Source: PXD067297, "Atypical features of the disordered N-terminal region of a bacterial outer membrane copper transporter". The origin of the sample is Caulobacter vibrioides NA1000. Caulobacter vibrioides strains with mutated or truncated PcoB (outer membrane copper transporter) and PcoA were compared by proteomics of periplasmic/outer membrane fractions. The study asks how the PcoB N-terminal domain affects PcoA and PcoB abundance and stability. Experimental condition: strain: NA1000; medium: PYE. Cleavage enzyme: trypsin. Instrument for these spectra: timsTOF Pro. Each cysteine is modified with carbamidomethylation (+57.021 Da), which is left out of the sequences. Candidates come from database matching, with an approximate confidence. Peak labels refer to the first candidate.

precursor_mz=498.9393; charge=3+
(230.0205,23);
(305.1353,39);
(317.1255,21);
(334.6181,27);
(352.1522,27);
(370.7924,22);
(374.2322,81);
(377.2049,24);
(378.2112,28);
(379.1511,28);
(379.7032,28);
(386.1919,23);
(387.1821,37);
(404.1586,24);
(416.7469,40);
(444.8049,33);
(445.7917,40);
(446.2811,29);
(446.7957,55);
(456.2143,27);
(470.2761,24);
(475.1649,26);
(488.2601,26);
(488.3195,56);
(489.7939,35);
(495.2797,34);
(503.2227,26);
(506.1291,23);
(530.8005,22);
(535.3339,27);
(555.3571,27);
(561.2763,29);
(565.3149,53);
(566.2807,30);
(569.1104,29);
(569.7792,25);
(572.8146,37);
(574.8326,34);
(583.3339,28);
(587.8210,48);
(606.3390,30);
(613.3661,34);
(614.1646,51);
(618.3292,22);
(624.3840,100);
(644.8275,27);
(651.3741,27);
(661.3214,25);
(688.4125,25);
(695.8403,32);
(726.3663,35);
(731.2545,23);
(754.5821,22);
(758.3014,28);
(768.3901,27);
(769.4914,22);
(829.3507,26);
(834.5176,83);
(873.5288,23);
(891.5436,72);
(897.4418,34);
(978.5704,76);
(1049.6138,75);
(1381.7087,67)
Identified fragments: 624.3840 y5; 834.5176 y7; 891.5436 y8; 446.2811 y8++; 978.5704 y9; 489.7939 y9++; 1049.6138 y10; 1381.7087 y13; 404.1586 SMNA internal; 688.4125 PLHLNI internal
Plausible peptides:
* ISMNASGPLHLNIK - fairly high, 90%
Modified residues: none
Error: -4.3 ppm
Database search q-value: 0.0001
Protein match: Chaperone protein DnaK (dnaK, P20442)
Residues: 281-294
Taxon: Caulobacter vibrioides
Neutral mass: 1493.796 Da
Order not shown by the fragments: S2-N4, P8-L9, H10-K14